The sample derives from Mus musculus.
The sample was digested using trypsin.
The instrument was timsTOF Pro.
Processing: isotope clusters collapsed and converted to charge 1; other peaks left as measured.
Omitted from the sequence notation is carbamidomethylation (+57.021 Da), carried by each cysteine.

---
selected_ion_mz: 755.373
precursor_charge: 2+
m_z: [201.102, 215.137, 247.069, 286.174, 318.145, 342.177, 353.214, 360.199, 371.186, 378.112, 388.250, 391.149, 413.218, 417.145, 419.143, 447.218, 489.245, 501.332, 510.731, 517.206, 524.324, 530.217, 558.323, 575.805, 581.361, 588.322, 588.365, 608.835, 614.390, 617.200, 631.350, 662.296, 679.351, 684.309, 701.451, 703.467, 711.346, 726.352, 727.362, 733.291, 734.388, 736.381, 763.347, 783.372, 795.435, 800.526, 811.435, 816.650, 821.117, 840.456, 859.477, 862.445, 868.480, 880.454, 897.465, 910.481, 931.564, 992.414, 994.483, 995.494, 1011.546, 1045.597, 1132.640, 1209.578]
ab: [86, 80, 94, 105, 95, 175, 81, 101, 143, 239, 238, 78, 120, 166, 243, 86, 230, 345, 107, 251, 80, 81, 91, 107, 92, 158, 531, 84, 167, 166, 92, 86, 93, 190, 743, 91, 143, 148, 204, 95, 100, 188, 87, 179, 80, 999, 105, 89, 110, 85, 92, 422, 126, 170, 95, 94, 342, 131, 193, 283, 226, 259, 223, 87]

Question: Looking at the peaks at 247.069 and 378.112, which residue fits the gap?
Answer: The two peaks differ by 131.043; this matches methionine (M), residue mass 131.040.

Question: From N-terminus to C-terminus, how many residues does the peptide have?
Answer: It has 13 residues.

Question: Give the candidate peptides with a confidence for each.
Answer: MDMSNMVLSLIQK (prob. 99%)

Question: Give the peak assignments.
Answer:
  388.250 y3
  501.332 y4
  588.365 y5
  701.451 y6
  800.526 y7
  931.564 y8
  1045.597 y9
  1132.640 y10
  247.069 b2
  378.112 b3

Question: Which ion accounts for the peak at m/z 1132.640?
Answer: That peak, m/z 1132.640, is y10: the last 10 residues (SNMVLSLIQK), charge 1+.

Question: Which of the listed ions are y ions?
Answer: y3, y4, y5, y6, y7, y8, y9 and y10.

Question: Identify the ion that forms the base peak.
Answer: m/z 800.526 represents y7, namely the last 7 residues (VLSLIQK), charge 1+.

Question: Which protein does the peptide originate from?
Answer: A-kinase anchor protein 4 (Akap4, Q60662), residues 625 to 637; the same sequence is also encoded elsewhere (other genes: 1).